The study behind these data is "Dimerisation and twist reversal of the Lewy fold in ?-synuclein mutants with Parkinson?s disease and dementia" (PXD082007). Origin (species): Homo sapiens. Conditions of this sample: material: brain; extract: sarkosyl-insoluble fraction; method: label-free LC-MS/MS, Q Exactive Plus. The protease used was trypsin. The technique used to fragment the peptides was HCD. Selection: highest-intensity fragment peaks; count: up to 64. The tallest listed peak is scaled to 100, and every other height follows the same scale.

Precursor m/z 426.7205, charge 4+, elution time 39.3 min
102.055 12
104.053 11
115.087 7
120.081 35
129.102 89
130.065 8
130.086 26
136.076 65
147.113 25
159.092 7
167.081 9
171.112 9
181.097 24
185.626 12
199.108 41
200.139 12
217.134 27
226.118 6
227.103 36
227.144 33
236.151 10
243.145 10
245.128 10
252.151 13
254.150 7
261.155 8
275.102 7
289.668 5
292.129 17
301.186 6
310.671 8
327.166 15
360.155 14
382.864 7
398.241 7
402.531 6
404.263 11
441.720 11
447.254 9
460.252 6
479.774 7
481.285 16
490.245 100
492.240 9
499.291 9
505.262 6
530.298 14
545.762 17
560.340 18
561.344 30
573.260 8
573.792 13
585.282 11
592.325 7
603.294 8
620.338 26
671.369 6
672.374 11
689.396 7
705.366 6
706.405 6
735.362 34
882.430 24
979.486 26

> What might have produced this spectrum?
AKTPTPEPFDSETRK
Certainty: secure, 99%

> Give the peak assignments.
m/z 102.055: imm E
m/z 120.081: imm F
m/z 129.102: y1-H2O+
m/z 130.086: y1-NH3+
m/z 147.113: y1+
m/z 200.139: b2+
m/z 289.668: b6-H2O++
m/z 301.186: b3+
m/z 310.671: y5++
m/z 327.166: y8+++
m/z 360.155: internal PFD
m/z 398.241: b4+
m/z 402.531: y10+++
m/z 404.263: y3+
m/z 441.720: y7++
m/z 490.245: y8++
m/z 499.291: b5+
m/z 545.762: y9-H2O++
m/z 603.294: y10++
m/z 620.338: y5+
m/z 735.362: y6+
m/z 882.430: y7+
m/z 979.486: y8+

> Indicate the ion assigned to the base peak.
Identity of m/z 490.245: y8++ - the last 8 residues (PFDSETRK), charge 2+.

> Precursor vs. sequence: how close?
The error is +0.2 ppm relative to the theoretical m/z of 426.7204.

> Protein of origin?
Nuclear receptor-binding protein 2 (NRBP2, Q9NSY0), residues 407 to 421.

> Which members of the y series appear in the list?
y1, y3, y5, y6, y7, y8 and y10.